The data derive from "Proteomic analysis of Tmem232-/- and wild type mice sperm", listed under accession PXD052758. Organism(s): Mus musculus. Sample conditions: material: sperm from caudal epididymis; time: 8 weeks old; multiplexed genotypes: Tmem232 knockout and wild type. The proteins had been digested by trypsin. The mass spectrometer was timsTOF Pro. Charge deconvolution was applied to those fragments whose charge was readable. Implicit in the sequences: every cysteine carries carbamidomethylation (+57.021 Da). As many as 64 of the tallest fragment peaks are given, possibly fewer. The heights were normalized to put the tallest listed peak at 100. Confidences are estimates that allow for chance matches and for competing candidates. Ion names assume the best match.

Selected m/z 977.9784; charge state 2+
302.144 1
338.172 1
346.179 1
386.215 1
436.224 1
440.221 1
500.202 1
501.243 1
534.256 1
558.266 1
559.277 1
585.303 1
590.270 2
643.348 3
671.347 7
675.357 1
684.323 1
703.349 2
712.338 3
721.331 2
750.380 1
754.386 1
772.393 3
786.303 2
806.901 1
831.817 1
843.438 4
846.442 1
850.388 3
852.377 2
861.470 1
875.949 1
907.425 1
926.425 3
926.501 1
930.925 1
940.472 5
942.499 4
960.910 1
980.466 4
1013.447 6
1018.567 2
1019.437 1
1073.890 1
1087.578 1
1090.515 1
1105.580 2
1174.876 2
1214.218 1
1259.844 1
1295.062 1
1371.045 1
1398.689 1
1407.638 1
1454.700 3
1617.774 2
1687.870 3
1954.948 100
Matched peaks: y5 (590.270) | y7 +PY (850.388) | y8 +Y (1013.447) | y13 (1454.700) | y14 +Y (1617.774) | b4 (501.243) | b5 +G (558.266) | b6 +I (671.347) | b7 +T (772.393) | b8 +A (843.438) | b9 +V (942.499) | b10 +Y (1105.580) | b7-H2O (754.386) | precursor (1954.948)
Possible sequences:
1) SHLYGITAVYPYCPTGR (99%)
Mods: only the fixed ones
Monoisotopic mass: 1953.9407 Da
Mass error: +0.8 ppm
Cleavages seen: 9 of 16
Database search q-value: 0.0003
Measured neutral mass: 1953.942 Da